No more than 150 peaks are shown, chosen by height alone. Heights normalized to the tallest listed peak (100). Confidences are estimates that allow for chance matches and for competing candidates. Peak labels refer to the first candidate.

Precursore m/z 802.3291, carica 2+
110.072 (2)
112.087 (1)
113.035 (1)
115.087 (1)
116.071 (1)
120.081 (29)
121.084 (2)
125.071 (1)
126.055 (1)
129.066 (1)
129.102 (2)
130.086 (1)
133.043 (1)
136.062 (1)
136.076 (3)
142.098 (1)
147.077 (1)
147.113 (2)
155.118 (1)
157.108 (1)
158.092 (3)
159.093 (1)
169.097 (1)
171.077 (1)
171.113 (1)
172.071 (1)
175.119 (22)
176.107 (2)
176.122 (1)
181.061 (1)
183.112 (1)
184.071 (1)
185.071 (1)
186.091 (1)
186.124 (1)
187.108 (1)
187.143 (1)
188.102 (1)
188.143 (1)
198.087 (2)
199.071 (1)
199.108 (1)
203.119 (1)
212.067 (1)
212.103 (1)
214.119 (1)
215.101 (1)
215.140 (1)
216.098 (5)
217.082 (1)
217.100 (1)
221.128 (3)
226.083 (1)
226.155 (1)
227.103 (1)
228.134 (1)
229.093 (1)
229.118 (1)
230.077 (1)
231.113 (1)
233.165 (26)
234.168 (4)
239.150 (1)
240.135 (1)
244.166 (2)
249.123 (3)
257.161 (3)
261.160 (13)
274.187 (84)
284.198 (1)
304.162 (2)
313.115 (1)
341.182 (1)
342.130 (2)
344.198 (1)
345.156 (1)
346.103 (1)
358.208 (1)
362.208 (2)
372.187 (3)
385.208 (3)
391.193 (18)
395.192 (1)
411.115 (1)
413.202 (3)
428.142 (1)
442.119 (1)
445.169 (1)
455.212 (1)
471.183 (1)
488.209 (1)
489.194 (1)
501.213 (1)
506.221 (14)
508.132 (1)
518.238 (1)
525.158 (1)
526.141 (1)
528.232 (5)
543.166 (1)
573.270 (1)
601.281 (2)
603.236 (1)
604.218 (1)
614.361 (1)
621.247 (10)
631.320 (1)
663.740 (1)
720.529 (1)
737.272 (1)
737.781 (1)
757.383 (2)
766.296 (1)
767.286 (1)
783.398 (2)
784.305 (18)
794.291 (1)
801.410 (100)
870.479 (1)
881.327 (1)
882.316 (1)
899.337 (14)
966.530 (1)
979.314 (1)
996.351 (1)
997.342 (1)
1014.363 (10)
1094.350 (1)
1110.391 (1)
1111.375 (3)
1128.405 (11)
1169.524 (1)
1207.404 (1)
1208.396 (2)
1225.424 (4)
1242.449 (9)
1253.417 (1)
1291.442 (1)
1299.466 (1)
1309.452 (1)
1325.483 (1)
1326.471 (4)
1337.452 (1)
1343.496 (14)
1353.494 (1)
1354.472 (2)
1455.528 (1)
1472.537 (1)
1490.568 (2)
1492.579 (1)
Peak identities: 112.087 [R-NH3 immonium] | 120.081 [F immonium] | 121.084 [F immonium M+1] | 136.076 [Y immonium] | 157.108 [y1-H2O] | 158.092 [y1-NH3] | 175.119 [y1] | 176.122 [y1 M+1] | 188.102 [int(TN-CO)] | 198.087 [int(TN-H2O)] | 199.071 [int(SE-H2O)] | 216.098 [int(TN)] | 217.082 [int(SE)] | 217.100 [int(TN) M+1] | 221.128 [int(FT-CO)] | 229.093 [int(NN)] | 230.077 [int(ND)] | 231.113 [int(FT-H2O)] | 233.165 [a2] | 234.168 [a2 M+1] | 249.123 [int(FT)] | 261.160 [b2] | 304.162 [y2] | 344.198 [b3-H2O] | 362.208 [b3] | 391.193 [y3] | 445.169 [int(TNND)] | 488.209 [y4-H2O] | 489.194 [y4-NH3] | 506.221 [y4] | 573.270 [b5-NH3] | 603.236 [y5-H2O] | 604.218 [y5-NH3] | 621.247 [y5] | 663.740 [y11-NH3++] | 737.272 [y12-NH3++] | 766.296 [y6-H2O] | 767.286 [y6-NH3] | 784.305 [y6] | 881.327 [y7-H2O] | 882.316 [y7-NH3] | 899.337 [y7] | 996.351 [y8-H2O] | 997.342 [y8-NH3] | 1014.363 [y8] | 1110.391 [y9-H2O] | 1111.375 [y9-NH3] | 1128.405 [y9] | 1225.424 [y10-NH3] | 1242.449 [y10] | 1325.483 [y11-H2O] | 1326.471 [y11-NH3] | 1343.496 [y11] | 1490.568 [y12]
Suggested sequence: IFTNNDDYDDSER
Conf.: 0.99
Lower-ranked matches: -
Chemical formula: C66H94N18O29; Share of listed intensity explained: 50%; Bond coverage: 12 of 12; Taxon: Spodoptera frugiperda; Observed mass: 1602.644 Da; Order taken from the database: none

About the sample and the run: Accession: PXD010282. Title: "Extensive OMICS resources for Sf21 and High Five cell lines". Species listed for the study: Spodoptera frugiperda and Trichoplusia ni. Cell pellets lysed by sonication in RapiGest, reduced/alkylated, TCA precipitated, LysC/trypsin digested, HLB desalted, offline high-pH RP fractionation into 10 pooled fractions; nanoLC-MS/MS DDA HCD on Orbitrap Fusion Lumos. Sample details: strain: Sf21; material: cells; extract: tryptic peptides, high pH reversed-phase prefractionated; method: MaxQuant Andromeda peak list, HCD FTMS. Digest: trypsin. Fragment m/z values are singly charged equivalents where a charge could be assigned, and as recorded otherwise.